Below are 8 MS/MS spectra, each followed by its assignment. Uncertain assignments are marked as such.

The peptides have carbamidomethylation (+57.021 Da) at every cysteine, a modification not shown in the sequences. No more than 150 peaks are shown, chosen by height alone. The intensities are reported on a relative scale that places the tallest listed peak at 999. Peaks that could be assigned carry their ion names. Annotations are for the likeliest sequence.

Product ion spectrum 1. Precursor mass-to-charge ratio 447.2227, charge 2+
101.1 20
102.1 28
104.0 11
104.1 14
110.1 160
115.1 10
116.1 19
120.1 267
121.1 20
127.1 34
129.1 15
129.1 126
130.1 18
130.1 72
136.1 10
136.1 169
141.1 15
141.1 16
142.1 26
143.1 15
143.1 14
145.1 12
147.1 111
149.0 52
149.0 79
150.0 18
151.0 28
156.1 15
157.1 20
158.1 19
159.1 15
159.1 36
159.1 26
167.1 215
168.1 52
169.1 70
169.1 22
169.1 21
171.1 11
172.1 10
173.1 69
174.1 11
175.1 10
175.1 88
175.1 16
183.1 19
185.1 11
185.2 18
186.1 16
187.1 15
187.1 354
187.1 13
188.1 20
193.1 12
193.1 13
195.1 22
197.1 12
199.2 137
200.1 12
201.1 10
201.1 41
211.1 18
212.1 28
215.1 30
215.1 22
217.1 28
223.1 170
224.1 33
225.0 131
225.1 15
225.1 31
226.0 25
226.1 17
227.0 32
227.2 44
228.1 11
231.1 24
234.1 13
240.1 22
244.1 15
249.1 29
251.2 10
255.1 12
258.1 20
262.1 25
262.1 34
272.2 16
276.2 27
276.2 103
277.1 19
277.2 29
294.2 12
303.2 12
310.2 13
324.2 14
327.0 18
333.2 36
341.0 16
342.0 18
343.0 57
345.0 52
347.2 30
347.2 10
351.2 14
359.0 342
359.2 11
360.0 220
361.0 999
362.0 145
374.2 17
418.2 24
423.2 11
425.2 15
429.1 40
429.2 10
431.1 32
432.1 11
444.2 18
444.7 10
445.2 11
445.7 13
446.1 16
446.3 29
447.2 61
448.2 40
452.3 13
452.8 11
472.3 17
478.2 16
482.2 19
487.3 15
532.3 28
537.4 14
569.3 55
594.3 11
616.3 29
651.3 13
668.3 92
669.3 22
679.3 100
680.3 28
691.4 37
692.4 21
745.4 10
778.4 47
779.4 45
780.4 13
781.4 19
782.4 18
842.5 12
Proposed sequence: no confident match

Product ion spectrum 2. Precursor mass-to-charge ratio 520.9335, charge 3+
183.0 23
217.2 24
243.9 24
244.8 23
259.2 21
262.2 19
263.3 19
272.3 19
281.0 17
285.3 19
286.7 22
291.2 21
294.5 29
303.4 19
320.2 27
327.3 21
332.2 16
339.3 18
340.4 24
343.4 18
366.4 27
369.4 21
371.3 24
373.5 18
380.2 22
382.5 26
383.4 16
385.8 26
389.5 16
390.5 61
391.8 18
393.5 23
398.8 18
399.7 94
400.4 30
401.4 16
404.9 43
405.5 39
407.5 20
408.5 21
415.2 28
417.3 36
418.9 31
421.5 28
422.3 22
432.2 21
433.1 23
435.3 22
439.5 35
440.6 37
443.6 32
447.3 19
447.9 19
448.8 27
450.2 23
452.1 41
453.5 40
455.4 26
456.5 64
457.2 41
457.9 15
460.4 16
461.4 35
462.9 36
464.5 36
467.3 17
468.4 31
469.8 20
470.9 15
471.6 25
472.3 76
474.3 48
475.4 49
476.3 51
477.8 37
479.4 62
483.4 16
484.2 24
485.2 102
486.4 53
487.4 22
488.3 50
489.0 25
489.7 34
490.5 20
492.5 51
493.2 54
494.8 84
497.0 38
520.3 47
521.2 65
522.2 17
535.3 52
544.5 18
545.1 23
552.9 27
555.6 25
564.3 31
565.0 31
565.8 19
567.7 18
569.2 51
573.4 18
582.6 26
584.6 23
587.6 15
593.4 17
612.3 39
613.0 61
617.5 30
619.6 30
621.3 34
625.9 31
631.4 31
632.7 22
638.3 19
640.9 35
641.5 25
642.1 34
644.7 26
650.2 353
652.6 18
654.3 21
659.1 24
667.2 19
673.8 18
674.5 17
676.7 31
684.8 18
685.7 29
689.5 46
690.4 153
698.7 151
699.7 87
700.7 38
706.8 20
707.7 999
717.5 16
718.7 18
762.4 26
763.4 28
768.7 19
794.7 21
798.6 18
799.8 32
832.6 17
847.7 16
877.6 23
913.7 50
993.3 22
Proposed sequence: not identified

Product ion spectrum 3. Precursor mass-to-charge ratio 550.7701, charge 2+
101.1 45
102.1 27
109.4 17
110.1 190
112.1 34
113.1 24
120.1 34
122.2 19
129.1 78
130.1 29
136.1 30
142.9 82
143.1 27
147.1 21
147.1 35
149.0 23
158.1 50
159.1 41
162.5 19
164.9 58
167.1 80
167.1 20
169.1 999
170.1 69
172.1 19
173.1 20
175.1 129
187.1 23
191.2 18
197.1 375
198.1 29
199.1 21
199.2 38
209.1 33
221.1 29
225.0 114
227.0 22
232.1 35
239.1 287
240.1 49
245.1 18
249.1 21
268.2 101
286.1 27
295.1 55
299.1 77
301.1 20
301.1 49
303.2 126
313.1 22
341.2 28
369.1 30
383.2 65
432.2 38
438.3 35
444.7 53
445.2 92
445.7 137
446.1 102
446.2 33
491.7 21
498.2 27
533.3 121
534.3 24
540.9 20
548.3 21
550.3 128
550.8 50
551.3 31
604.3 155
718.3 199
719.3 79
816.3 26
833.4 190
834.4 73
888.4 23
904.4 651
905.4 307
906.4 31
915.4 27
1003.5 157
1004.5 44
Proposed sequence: none found

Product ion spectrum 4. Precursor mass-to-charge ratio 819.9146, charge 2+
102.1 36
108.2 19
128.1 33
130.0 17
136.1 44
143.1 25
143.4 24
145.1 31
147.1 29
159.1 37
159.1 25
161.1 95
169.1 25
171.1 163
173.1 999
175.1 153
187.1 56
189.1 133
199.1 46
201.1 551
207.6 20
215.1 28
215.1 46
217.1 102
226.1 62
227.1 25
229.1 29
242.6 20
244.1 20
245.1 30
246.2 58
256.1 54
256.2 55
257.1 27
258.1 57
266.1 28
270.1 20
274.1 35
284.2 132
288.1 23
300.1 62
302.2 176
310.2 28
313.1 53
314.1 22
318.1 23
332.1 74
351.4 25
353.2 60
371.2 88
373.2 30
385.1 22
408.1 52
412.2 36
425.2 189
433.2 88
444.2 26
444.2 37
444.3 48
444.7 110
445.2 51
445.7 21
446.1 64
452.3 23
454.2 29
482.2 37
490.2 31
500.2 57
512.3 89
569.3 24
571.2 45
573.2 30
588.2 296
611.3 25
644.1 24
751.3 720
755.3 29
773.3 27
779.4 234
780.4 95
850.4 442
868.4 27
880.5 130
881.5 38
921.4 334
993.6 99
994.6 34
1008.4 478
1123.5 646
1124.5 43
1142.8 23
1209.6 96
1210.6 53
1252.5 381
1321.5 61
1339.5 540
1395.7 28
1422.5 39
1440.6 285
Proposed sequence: not identified

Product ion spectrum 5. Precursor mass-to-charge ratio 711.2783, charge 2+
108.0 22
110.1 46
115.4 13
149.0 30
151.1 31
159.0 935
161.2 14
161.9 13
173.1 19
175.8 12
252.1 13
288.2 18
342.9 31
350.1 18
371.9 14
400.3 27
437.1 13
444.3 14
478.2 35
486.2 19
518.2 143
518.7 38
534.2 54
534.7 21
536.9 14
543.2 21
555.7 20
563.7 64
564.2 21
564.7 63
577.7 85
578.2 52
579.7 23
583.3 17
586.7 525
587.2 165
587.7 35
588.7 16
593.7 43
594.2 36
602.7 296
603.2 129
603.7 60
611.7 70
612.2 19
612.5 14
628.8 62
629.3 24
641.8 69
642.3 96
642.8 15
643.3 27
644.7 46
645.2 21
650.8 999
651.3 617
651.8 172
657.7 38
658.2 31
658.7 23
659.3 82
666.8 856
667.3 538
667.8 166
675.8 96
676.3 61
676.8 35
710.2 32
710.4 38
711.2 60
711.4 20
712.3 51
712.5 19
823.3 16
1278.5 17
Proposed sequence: no reliable match

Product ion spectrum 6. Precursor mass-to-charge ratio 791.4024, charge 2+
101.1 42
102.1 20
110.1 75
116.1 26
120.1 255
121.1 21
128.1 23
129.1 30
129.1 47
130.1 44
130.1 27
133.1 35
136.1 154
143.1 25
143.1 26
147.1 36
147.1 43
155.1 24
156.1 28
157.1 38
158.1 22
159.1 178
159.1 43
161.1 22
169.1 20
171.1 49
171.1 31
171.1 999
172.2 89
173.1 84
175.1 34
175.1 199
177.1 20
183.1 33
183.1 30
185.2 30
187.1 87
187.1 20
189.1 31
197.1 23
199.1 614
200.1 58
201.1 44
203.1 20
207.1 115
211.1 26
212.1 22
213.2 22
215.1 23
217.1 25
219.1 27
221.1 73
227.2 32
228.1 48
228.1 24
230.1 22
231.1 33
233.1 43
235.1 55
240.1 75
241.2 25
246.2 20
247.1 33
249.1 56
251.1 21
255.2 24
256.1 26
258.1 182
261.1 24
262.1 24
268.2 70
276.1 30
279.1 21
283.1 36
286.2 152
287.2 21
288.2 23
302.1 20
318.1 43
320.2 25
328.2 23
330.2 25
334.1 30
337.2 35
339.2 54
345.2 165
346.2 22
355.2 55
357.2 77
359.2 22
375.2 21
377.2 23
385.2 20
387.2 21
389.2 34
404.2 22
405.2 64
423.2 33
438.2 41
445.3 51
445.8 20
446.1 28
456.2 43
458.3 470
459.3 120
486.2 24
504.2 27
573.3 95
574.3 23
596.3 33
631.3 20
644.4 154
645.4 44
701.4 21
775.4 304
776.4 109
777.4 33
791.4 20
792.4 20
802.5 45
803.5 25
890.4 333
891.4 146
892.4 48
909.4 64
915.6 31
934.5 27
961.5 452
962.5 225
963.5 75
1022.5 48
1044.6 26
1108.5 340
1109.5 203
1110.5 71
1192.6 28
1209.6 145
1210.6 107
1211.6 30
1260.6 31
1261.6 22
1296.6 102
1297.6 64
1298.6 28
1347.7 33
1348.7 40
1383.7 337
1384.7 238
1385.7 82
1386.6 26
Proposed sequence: not identified

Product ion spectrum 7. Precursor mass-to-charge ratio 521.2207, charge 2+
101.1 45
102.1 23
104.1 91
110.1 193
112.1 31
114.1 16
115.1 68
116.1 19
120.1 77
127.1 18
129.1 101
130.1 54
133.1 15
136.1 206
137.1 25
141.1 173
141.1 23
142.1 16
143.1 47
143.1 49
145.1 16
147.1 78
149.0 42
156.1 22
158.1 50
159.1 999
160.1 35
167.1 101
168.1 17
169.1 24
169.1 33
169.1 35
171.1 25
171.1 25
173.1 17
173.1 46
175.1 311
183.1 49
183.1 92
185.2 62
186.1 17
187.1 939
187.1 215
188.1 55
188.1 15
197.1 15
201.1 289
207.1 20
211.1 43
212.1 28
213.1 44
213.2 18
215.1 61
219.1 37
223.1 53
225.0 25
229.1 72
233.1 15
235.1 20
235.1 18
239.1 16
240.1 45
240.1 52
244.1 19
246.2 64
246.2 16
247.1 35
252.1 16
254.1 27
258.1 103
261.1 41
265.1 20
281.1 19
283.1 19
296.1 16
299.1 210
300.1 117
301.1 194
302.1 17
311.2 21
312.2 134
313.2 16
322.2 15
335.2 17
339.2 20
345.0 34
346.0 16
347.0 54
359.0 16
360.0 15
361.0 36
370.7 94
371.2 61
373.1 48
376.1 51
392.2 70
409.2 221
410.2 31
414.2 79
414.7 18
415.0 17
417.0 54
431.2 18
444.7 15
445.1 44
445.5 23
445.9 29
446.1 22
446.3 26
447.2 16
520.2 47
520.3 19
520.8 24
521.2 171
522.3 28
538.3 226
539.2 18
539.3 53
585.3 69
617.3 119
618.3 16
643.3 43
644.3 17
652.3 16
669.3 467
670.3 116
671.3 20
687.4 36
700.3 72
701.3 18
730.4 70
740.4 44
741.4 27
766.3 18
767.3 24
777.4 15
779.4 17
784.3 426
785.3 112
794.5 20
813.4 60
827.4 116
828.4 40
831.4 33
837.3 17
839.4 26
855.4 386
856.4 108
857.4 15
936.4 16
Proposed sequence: not identified

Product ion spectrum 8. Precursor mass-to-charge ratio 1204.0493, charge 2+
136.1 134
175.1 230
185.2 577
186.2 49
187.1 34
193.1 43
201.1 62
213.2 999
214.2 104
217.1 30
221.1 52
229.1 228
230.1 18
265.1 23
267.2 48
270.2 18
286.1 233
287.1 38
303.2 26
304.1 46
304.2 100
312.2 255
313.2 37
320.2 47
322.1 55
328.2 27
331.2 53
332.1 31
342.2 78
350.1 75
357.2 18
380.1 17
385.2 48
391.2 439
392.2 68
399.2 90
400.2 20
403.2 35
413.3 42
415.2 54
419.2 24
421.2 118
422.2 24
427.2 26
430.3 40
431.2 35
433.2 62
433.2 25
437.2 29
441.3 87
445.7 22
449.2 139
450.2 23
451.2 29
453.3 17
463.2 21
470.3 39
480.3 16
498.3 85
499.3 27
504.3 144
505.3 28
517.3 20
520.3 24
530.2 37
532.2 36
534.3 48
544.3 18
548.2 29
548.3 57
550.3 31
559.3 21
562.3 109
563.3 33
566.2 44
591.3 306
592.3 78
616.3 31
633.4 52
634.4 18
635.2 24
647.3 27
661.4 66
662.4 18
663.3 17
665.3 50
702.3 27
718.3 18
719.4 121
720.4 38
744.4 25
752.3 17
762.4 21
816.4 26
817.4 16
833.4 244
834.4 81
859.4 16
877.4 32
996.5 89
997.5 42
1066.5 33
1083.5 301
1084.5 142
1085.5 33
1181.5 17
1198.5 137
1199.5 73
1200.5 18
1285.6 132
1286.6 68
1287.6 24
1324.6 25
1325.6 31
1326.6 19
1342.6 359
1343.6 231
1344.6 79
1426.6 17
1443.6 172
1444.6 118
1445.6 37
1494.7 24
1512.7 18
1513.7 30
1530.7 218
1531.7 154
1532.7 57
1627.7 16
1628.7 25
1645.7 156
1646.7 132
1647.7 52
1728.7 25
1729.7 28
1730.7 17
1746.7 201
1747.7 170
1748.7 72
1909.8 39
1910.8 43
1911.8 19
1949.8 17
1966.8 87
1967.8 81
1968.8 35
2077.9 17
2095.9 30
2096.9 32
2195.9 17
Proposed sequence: no confident match

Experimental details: The sample is from Oryza sativa. Seedlings crosslinked with EGS and formaldehyde, proteins extracted and immunoprecipitated with anti-FLAG magnetic beads, eluted, briefly run on SDS-PAGE, in-gel trypsin digestion; LC-MS/MS on Orbitrap Velos Pro. Mass spectrometer: LTQ Orbitrap Velos. Fragment masses are of low resolution, good to about 0.5 m/z.